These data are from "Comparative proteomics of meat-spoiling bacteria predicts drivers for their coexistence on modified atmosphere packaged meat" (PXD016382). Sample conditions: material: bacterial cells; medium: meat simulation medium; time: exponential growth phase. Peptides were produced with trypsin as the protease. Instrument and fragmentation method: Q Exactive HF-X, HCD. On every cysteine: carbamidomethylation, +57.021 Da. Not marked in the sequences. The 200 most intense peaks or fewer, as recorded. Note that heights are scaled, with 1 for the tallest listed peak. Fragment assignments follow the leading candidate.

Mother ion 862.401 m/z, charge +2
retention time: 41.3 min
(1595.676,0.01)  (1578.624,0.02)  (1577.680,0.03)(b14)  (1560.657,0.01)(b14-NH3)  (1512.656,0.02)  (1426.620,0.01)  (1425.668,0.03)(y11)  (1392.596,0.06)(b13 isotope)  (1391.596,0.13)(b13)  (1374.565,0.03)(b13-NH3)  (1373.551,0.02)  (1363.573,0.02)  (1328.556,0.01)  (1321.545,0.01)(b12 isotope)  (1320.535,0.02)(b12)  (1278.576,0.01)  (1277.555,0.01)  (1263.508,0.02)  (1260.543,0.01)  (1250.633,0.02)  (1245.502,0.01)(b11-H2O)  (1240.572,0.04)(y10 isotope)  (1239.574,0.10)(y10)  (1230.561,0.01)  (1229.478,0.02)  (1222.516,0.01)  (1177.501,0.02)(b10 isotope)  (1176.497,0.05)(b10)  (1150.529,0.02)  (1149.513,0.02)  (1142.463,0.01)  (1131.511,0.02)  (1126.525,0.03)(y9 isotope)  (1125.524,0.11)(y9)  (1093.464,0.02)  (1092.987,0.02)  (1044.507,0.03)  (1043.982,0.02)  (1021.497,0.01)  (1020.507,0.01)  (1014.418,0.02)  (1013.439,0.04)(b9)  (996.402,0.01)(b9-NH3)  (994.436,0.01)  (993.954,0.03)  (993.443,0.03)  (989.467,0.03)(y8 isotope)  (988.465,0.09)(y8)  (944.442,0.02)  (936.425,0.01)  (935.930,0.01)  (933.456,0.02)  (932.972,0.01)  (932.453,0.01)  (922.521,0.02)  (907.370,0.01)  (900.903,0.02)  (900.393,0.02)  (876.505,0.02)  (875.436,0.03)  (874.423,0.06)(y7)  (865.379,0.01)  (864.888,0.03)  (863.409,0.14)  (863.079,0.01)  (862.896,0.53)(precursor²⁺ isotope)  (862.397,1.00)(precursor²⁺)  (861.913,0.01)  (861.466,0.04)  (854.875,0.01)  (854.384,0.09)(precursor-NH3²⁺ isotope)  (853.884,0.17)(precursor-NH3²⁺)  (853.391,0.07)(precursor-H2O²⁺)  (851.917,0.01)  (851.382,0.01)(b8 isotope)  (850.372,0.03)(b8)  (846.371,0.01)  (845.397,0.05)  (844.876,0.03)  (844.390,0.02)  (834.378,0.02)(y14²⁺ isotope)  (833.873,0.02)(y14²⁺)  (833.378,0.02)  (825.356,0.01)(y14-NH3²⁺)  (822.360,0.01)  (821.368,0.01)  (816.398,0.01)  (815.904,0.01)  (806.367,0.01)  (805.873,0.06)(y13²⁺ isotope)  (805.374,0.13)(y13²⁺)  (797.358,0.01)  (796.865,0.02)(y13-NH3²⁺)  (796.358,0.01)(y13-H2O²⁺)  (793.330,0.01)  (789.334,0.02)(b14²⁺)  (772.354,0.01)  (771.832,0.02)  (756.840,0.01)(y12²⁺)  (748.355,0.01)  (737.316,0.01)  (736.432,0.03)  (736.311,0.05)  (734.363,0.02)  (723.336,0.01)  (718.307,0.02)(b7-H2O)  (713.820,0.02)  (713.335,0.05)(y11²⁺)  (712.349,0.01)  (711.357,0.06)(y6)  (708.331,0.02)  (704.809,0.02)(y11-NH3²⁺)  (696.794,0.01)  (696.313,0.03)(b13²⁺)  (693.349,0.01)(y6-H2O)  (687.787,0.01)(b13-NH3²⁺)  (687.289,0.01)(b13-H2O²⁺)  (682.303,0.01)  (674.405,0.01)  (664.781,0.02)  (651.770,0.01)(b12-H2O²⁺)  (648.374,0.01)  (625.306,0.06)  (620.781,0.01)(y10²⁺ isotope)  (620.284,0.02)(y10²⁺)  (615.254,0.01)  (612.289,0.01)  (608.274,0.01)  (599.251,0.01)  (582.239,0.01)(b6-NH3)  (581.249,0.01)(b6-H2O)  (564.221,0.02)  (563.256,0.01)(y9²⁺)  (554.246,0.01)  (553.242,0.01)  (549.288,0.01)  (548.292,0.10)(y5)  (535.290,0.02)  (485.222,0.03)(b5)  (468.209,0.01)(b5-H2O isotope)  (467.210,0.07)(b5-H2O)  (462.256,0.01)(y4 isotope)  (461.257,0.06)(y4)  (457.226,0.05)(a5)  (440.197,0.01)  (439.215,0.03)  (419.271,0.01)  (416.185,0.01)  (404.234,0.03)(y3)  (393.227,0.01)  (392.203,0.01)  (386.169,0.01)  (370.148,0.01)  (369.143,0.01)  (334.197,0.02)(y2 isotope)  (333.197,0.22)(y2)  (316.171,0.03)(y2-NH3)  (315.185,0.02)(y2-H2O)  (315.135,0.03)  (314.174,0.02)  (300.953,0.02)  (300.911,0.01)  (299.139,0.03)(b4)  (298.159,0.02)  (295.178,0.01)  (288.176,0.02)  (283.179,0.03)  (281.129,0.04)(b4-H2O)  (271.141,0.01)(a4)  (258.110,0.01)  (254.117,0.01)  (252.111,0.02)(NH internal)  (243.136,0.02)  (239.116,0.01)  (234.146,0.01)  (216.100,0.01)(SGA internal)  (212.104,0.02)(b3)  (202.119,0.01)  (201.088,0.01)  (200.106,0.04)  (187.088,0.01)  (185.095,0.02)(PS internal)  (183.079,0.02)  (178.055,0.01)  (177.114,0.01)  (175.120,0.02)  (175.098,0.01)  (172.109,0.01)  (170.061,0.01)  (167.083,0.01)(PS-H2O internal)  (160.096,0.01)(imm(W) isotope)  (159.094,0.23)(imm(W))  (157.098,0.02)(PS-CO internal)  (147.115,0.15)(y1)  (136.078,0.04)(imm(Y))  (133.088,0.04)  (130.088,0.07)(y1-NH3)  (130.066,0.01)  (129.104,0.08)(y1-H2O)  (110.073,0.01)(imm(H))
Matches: {"GGPSWNHNYYSGAWK": "confident, 99%"}
Elemental formula: C80H102N22O22
Calculated monoisotopic mass: 1722.7539 Da
Intensity explained: 69%
Cleavages seen: 14 of 14
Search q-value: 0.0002
Measured neutral mass: 1722.787 Da
Order taken from the database: none